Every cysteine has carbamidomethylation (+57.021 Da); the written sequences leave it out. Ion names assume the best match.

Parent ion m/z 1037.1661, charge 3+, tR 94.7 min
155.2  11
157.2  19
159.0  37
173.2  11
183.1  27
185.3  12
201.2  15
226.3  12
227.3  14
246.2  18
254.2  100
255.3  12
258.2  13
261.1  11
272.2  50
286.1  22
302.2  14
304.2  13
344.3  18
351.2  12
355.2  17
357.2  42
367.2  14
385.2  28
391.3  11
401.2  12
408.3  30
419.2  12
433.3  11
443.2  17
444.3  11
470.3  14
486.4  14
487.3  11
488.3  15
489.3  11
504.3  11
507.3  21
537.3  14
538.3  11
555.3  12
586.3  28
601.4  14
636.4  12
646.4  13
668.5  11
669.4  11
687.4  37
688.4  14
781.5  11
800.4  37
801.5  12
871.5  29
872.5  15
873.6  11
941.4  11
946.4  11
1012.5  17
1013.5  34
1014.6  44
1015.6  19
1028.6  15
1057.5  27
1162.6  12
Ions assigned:
351.2	y3
408.3	y4
507.3	y5
636.4	y6
201.2	b2
272.2	b3
385.2	b4
486.4	b5
601.4	b6
781.5	b14²⁺
183.1	b2-H2O
367.2	b4-H2O
1014.6	b19-H2O²⁺
173.2	a2
357.2	a4
254.2	y5²⁺ or b3-H2O
159.0	imm(W)
ID: LSAITDWSAENVHHAIQATADELEVGM[Oxidation]GK [0.90]
Modifications: oxidation on M27
Intensity explained: 39%
Backbone bonds with an ion: 10 of 28
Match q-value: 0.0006
Stretches of unproven order: L1-S2, W7-H14, A15-L23, M27-K29

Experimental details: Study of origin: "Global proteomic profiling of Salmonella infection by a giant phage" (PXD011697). Experimental condition: organism: Salmonella enterica serovar Typhimurium; material: cells; medium: M9CA medium with glucose. The peptides result from digestion with trypsin. Spectrometer: Orbitrap Fusion Lumos. MS2 resolution: low (0.5 m/z tolerance).